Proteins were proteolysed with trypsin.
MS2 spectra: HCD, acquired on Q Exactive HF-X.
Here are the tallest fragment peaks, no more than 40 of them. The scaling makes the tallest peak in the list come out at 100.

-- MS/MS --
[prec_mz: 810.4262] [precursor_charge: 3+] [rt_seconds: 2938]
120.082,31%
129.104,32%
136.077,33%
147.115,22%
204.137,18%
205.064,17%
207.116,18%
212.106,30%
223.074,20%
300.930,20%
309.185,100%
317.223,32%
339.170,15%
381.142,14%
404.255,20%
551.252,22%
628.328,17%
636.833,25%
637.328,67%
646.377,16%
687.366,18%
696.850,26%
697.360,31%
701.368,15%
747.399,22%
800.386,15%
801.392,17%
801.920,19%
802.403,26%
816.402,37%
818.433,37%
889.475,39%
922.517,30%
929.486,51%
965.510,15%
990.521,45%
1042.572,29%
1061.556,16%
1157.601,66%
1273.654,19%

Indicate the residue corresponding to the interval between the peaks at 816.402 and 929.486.
The gap equals 113.084 and corresponds to leucine or isoleucine (L/I), which has a residue mass of 113.084.

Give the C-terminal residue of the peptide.
Lysine (K)

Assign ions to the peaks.
y1 +K = 147.115; y2 +G = 204.137; y3 +L = 317.223; y4 +S = 404.255; y7 +DEV = 747.399; y8 +A = 818.433; y9 +A = 889.475; y10 +T = 990.521; y11 +A = 1061.556; y13++ +PN = 636.833; b7 = 816.402; b8 +I = 929.486; b9 +I = 1042.572; b10 +D = 1157.601; y1-H2O = 129.104; int(PN) = 212.106

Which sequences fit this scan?
- KMIENAEIIDPNATAADEVSLGK, high

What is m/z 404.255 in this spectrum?
m/z 404.255 represents y4, namely the last 4 residues (SLGK), charge 1+.

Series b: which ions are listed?
b7, b8, b9 and b10.